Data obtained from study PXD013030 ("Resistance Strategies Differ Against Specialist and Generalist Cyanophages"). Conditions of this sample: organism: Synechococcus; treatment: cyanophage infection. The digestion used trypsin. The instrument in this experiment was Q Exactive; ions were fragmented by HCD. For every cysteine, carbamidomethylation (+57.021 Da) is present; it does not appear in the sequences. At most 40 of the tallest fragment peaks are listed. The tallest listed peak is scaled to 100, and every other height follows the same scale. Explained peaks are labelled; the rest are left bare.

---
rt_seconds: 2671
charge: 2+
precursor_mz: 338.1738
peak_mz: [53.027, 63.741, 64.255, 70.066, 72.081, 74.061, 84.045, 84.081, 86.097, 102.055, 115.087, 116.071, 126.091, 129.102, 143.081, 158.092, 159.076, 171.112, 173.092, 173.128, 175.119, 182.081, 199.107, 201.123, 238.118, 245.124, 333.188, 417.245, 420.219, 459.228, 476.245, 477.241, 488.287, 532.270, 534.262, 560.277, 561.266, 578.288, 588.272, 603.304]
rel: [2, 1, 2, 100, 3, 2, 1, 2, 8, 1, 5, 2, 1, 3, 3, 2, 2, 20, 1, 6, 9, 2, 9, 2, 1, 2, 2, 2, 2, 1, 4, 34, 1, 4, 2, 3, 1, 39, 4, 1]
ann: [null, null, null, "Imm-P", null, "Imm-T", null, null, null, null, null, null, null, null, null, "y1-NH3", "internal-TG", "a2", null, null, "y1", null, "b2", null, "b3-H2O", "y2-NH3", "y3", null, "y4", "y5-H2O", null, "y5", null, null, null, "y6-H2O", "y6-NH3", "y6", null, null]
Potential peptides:
1. PTGSASR [confident, 99%]
PTMs: none; Molecular formula: C26H46N10O11; Mass error: -2.5 ppm; Intensity explained: 79%; Backbone bonds with an ion: 5 of 6; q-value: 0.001; Measured neutral mass: 674.333 Da; Termini: one end was not made by the enzyme; Residues whose order the peaks leave open: A5-S6